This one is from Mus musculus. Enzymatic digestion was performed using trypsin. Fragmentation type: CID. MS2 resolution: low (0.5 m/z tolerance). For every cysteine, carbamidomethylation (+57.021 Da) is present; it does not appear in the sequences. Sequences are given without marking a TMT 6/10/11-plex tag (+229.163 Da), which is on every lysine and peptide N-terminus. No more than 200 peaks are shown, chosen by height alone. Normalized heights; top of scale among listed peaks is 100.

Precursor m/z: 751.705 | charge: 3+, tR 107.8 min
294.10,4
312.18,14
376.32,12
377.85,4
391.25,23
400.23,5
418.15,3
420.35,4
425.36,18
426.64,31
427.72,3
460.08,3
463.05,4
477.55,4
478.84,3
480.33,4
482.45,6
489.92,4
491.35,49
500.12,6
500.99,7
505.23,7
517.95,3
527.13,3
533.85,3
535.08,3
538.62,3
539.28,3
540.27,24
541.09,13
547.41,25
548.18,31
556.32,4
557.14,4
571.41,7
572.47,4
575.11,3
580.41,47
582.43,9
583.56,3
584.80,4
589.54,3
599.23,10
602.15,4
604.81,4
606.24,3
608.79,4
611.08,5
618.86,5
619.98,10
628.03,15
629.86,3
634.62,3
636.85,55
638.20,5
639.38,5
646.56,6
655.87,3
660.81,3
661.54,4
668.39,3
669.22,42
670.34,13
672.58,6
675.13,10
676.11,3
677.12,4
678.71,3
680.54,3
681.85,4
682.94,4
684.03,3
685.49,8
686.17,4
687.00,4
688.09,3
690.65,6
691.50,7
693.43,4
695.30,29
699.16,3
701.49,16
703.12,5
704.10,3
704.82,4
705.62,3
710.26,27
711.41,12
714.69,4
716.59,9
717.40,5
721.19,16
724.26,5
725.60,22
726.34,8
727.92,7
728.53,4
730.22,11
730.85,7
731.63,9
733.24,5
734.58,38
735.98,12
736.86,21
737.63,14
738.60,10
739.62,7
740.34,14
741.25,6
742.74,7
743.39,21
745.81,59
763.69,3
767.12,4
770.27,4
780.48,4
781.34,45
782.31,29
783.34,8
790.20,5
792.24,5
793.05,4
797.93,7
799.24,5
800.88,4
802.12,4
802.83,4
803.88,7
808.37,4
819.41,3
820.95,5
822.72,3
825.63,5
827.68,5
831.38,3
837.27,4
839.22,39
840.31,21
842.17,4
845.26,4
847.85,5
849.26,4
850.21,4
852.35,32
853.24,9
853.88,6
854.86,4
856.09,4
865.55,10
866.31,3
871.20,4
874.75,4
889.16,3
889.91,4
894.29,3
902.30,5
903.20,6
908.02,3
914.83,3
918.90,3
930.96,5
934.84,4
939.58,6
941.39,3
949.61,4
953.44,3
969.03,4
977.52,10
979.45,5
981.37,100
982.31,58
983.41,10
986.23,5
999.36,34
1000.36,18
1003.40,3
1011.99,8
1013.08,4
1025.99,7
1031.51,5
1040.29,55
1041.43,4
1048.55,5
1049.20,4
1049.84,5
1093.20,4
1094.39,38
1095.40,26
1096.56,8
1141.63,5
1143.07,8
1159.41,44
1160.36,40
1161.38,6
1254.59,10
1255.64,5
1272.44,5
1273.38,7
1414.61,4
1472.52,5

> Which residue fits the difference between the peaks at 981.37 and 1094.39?
They sit 113.02 apart, and that matches leucine or isoleucine (L/I) (residue mass 113.08).

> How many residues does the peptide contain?
The peptide has 17 residues.

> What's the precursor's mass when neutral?
Applying (m/z − 1.00728) × 3 yields 2252.093 Da.

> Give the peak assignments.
[(312.18, "y2+"), (540.27, "y4+"), (669.22, "y5+"), (782.31, "y6+"), (839.22, "y7+"), (999.36, "y8+"), (1159.41, "y9+"), (580.41, "y9++"), (1272.44, "y10+"), (636.85, "y10++"), (701.49, "y11++"), (1472.52, "y12+"), (736.86, "y12++"), (400.23, "b2+"), (710.26, "b4+"), (781.34, "b5+"), (391.25, "b5++"), (852.35, "b6+"), (426.64, "b6++"), (981.37, "b7+"), (1094.39, "b8+"), (548.18, "b8++"), (1254.59, "b9+"), (1414.61, "b10+"), (1040.29, "b16++"), (745.81, "parent-H2O+++"), (670.34, "y5+ iso1"), (711.41, "b4+ iso1"), (783.34, "y6+ iso1"), (840.31, "y7+ iso1"), (853.24, "b6+ iso1"), (982.31, "b7+ iso1"), (1000.36, "y8+ iso1"), (1095.40, "b8+ iso1"), (1160.36, "y9+ iso1"), (1255.64, "b9+ iso1")]

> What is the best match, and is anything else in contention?
AVFYAAEICCGLEDLHR (99%)

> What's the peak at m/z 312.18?
The ion observed at m/z 312.18 is y2+. It represents the last 2 residues (HR), charge 1+.

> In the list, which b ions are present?
b2, b4, b5, b6, b7, b8, b9, b10 and b16.